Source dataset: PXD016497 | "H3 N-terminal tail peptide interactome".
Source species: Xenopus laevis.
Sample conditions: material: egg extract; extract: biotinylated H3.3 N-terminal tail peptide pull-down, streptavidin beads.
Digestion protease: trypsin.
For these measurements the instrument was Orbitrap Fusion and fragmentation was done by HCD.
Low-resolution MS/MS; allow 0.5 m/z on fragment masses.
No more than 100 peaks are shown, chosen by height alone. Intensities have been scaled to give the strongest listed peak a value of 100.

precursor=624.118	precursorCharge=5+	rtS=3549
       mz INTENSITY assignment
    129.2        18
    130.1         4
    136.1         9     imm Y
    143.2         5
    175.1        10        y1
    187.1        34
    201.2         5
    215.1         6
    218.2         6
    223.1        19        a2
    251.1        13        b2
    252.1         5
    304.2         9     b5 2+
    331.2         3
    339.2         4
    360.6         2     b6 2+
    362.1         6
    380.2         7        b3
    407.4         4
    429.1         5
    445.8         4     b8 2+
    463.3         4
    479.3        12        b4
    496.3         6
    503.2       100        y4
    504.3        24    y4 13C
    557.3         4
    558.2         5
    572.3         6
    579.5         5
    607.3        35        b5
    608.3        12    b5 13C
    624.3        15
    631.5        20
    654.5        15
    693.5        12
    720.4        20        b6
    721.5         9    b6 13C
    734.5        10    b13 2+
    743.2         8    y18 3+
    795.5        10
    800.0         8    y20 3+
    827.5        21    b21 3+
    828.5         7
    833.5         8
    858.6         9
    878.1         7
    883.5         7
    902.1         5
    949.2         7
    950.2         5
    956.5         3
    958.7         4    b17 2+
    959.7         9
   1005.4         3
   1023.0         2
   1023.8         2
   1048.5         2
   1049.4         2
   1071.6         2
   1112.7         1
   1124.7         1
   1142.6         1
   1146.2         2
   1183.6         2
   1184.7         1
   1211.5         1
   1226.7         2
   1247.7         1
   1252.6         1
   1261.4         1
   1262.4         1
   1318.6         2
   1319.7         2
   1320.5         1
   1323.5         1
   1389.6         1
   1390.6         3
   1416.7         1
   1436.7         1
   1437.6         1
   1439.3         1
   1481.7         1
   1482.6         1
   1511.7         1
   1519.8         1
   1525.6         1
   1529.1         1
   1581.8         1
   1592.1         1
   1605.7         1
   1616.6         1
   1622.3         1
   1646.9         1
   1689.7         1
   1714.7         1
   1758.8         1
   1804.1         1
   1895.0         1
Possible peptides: {"HIEVQILGDKYGNVVHLYERDC[Dioxidation]SIQR": "45%", "another sequence or form": "55%"}
Precursor neutral mass: 3115.554 Da